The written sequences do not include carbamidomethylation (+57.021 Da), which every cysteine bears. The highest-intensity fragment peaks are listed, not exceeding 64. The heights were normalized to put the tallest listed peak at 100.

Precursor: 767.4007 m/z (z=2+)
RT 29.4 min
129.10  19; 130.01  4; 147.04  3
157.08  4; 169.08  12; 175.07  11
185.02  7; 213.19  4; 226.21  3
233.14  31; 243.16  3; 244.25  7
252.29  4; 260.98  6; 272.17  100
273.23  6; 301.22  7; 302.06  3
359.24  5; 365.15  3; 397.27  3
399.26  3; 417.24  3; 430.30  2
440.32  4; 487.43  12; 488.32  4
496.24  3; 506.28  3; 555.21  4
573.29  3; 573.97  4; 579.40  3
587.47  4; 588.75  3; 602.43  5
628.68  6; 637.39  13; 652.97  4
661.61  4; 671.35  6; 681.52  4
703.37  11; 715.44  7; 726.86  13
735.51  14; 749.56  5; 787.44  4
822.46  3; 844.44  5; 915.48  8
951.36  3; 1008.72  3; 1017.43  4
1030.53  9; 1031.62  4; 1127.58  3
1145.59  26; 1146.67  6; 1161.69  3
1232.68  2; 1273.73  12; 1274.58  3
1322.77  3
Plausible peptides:
#1 M(ox)IKDDAEIDALRK 99%
PTMs: oxidation on M1; Precursor error: +0.0 ppm; Explained intensity: 36%; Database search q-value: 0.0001; Species: Mycolicibacterium smegmatis; Observed mass: 1532.787 Da; Residues whose order the peaks leave open: M1-I2, A10-R12
Peak annotations:
129.10  y1-H2O+
147.04  y1+
233.14  a2+
243.16  b2-H2O+
399.26  y3-NH3+
487.43  y4+
488.32  y4+ M+1
573.29  y10++
602.43  y5+
637.39  y11++
715.44  y6+
844.44  y7+
915.48  y8+
1030.53  y9+
1031.62  y9+ M+1
1127.58  y10-H2O+
1145.59  y10+
1146.67  y10+ M+1
1273.73  y11+
1274.58  y11+ M+1

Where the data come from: Species of origin: Mycolicibacterium smegmatis. Digestion protease: trypsin. Instrument used: Orbitrap Fusion. Fragments were measured at unit resolution, so match them within 0.5 m/z.